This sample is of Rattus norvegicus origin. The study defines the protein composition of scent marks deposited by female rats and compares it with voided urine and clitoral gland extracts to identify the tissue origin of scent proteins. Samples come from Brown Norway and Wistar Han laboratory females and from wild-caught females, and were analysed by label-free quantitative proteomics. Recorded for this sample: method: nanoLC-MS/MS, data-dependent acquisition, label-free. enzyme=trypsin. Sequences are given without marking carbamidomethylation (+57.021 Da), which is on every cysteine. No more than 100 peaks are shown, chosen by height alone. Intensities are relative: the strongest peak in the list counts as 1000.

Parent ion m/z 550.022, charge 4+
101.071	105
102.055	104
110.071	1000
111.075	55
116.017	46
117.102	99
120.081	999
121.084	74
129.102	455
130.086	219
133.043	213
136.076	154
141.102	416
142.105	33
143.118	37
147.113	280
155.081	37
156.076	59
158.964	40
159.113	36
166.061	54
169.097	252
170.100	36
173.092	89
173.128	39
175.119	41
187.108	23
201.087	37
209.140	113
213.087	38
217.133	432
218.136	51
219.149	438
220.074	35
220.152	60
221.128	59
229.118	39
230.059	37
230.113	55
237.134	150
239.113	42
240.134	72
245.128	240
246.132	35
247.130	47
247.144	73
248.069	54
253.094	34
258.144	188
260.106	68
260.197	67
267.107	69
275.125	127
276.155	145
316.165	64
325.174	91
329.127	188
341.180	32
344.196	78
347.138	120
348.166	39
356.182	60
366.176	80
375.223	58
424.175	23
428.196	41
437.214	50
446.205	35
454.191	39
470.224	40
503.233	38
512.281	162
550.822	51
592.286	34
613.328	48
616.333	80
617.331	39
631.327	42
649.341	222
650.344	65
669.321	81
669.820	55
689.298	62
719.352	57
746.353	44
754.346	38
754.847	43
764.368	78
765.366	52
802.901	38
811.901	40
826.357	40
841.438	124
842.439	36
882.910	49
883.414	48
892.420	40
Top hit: APFVCSVVHEGLHN(+0.98)HHVEK
Reliability: firm
Modifications: deamidation on N14; Calculated mass: 2196.0535 Da; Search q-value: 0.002; Neutral mass: 2196.059 Da; Residues whose order the peaks leave open: A1-P2, V4-C5, S6-V8, H9-G11, L12-H13
Peak assignments: 110.071 is imm(H), 120.081 is imm(F), 129.102 is y1-H2O, 219.149 is int. FV-CO, 217.133 is int. PF-CO, 141.102 is a2, 147.113 is y1, 169.097 is b2, 245.128 is int. PF, 649.341 is y5, 130.086 is y1-NH3, 133.043 is imm(C(cam)), 329.127 is int. VCS-H2O, 258.144 is y2-H2O, 512.281 is y4, 237.134 is int. VH, 276.155 is y2, 275.125 is int. HH, 347.138 is int. VCS, 209.140 is int. VH-CO, 102.055 is imm(E), 325.174 is y5²⁺, 669.321 is y11²⁺, 366.176 is int. VHE, 764.368 is y6, 344.196 is int. PFV, 121.084 is imm(F) iso1, 247.144 is int. FV, 267.107 is int. HE, 260.106 is int. VC, 650.344 is y5 iso1, 316.165 is b3, 220.152 is int. FV-CO iso1, 375.223 is y3, 111.075 is imm(H) iso1, 669.820 is y11²⁺ iso1, 248.069 is int. CS, 765.366 is y6 iso1, 218.136 is int. PF-CO iso1, 437.214 is int. HEGL, 882.910 is y15-H2O²⁺, 883.414 is y15-H2O²⁺ iso1, 247.130 is int. HH-CO, 746.353 is y6-H2O, 631.327 is y5-H2O, 239.113 is int. HE-CO, 811.901 is y14²⁺, 229.118 is int. VE, 348.166 is int. VHE-H2O, 802.901 is y14-H2O²⁺, 503.233 is int. LHN(+0.98)H, 230.059 is int. CS-H2O, 159.113 is int. SV-CO, 170.100 is b2 iso1, 246.132 is int. PF iso1, 446.205 is int. VCSV, 220.074 is int. CS-CO, 592.286 is b11²⁺, 253.094 is int. HN(+0.98), 142.105 is a2 iso1, 187.108 is int. SV